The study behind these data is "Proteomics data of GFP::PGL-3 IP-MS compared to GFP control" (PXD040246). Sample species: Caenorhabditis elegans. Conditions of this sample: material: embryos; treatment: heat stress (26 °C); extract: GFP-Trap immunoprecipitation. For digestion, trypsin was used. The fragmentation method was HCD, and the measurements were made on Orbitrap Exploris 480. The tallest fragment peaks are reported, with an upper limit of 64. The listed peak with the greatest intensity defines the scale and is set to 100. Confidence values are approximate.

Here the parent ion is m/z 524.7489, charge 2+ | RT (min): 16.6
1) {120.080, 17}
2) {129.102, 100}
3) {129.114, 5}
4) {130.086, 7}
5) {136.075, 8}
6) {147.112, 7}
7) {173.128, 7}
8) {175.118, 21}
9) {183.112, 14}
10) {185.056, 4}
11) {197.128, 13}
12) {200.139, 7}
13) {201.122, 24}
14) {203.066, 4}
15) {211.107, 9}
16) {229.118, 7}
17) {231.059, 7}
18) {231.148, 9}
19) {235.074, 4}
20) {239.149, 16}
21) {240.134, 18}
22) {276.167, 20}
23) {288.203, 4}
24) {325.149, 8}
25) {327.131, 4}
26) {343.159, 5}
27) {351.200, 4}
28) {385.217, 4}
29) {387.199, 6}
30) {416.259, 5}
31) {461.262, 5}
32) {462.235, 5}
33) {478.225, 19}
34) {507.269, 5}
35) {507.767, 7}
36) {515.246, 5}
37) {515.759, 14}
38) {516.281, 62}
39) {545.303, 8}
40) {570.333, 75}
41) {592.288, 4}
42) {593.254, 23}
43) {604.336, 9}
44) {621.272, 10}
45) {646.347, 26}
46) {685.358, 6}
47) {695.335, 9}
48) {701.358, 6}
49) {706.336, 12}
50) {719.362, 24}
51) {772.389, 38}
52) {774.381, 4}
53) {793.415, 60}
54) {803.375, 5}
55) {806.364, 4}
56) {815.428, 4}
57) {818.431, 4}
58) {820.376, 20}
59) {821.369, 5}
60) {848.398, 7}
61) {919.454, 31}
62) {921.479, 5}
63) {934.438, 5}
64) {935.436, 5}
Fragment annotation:
175.118	y1 +R
276.167	y2 +T
478.225	y4 +SD
593.254	y5 +D
706.336	y6 +L
820.376	y7 +N
919.454	y8 +V
229.118	b2 +EV
343.159	b3 +N
211.107	b2-H2O
325.149	b3-H2O
201.122	a2
129.114	immonium R
Suggested sequence: EVNLDSDTR
Confidence: confident
Also possible: n/a
Mods: none | Elemental formula: C41H69N13O19 | Intensity explained: 23% | Bonds covered: 7 of 8 | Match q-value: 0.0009 | Protein's organism: Caenorhabditis elegans | Neutral mass: 1047.483 Da | Order not shown by the fragments: S6-D7